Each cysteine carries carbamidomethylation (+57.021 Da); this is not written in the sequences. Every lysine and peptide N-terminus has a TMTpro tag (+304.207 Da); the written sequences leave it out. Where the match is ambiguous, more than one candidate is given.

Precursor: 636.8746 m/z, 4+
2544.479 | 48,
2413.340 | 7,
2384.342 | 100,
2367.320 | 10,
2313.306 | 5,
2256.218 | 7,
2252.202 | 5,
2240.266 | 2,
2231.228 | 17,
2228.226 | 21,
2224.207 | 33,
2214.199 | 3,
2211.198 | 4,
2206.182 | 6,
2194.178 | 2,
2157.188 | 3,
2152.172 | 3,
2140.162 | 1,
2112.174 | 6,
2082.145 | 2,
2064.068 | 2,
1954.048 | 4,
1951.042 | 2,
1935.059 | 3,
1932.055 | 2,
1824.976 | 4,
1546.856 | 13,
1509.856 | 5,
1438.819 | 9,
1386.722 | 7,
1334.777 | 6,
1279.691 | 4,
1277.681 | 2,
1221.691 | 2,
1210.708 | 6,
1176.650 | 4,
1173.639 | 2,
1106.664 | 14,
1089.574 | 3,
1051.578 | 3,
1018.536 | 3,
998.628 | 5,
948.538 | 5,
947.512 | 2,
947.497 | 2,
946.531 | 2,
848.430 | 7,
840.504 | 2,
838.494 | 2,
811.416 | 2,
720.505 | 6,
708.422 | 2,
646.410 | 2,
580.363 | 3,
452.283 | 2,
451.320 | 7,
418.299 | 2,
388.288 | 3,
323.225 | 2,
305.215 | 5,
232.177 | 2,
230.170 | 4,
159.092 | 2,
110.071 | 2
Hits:
1. FNKPDIDAWELRK	confident, 99%
Theoretical neutral mass: 2543.4682 Da | Mass error: +0.4 ppm | Intensity explained: 29% | Protein: Cytochrome c oxidase subunit 5A, mitochondrial (Cox5a, P11240) | Protein positions: 56-68 | Protein's organism: Rattus norvegicus | Specificity: one end was not made by the enzyme | Order not fixed by the main ion series: N2-K3, P4-D5, W9-E10, L11-R12
Fragment assignments: {"imm. W": 159.09, "intact tag": 305.22, "y1": 451.32, "b1": 452.28, "y3": 720.51, "b3": 998.63, "y6": 1106.66, "b5": 1210.71, "y7": 1221.69, "y8": 1334.78, "b7": 1438.82, "b8": 1509.86, "y10": 1546.86, "b10": 1824.98, "precursor": 2544.48}

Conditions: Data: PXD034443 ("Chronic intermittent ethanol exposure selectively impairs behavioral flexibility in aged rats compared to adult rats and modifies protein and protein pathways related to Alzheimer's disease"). The sample was prepared from Rattus norvegicus. Digested with trypsin. Instrument of acquisition: Q Exactive HF.